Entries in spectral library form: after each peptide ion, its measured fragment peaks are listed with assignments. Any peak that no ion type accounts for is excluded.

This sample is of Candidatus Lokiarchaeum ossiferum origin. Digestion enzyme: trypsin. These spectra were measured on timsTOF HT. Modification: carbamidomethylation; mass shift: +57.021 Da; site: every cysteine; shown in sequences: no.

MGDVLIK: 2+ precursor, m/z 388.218
644.398	100.0 y6
629.343	1.5 b6
587.378	11.1 y5
516.242	1.5 b5
488.256	1.8 a5
472.350	9.7 y4
385.210	29.1 int GDVL
373.276	5.3 y3
328.186	2.6 int DVL
304.093	6.8 b3
272.122	15.5 int GDV
How sure: 90%

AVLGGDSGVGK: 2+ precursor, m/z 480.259
789.409	77.9 y9
676.326	100.0 y8
658.318	8.6 y8-18
619.304	26.5 y7
562.283	2.1 y6
447.252	5.4 y5
395.208	2.8 y9(2+)
360.225	4.0 y4
303.198	4.4 y3
How sure: 99%

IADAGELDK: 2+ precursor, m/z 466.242
818.391	100.0 y8
800.380	7.3 y8-18
747.353	83.2 y7
729.341	3.1 y7-18
632.325	31.2 y6
561.292	16.8 y5
557.251	4.6 b6
543.278	2.6 y5-18
539.254	1.9 b6-18
529.261	2.8 a6
504.270	3.0 y4
415.184	3.0 int GELD
375.221	14.4 y3
373.134	8.0 int DAGE
357.211	1.4 y3-18
300.154	6.3 b3
262.137	3.5 y2
258.107	2.4 int ADA
229.120	1.2 int LD
How sure: 99%